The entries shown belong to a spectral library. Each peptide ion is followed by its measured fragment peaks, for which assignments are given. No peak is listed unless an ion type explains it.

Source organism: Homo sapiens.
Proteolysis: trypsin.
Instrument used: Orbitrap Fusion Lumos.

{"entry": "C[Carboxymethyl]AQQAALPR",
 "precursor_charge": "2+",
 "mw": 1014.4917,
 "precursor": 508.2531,
 "mz": [101.071, 175.119, 205.064, 215.049, 233.059, 272.172, 361.117, 385.255, 456.293, 527.329, 638.363, 655.388, 766.419, 783.445],
 "h": [25, 19, 50, 10, 24, 66, 21, 35, 68, 100, 18, 96, 25, 42],
 "label": ["imm(Q)", "y1", "a2", "b2-H2O", "b2", "y2", "b3", "y3", "y4", "y5", "y6-NH3", "y6", "y7-NH3", "y7"]}
Confidence: 99%